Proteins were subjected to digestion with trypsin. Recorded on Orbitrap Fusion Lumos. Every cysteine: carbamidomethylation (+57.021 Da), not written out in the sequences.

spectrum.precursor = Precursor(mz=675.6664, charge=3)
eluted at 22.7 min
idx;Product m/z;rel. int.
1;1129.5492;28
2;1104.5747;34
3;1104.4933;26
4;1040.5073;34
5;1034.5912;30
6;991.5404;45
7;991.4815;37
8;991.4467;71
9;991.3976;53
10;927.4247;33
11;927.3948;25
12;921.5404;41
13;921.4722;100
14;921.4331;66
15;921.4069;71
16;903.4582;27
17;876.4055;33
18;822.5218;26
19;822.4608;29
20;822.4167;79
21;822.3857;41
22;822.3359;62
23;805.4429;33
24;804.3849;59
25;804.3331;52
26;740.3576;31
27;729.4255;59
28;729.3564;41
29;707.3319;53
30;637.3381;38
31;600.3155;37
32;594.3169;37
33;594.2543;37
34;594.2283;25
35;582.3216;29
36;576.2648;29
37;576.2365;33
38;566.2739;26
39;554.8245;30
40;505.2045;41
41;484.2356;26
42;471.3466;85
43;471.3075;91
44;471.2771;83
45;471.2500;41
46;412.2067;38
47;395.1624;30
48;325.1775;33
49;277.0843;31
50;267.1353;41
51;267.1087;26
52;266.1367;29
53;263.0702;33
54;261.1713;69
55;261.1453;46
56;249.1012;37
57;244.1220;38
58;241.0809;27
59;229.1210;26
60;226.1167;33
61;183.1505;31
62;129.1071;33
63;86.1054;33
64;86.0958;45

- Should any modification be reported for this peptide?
  Modified: yes (oxidation on M11).

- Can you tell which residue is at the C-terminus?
  Residue: lysine (K).

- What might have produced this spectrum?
  EHQQALDVLDM(ox)EEPINK
Probability: 0.99

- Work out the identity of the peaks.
  261.1453: y2 | 471.3075: y4 | 600.3155: y5 | 729.3564: y6 | 876.4055: y7 | 991.4467: y8 | 1104.4933: y9 | 267.1087: b2 | 395.1624: b3 | 594.2543: b5 | 707.3319: b6 | 822.3857: b7 | 921.4331: b8 | 244.1220: y2-NH3 | 582.3216: y5-H2O | 927.4247: y8-CH4SO | 1040.5073: y9-CH4SO | 249.1012: b2-H2O | 505.2045: b4-H2O | 576.2648: b5-H2O | 804.3849: b7-H2O | 903.4582: b8-H2O | 566.2739: b10-H2O 2+ | 325.1775: internal PIN | 86.0958: immonium L/I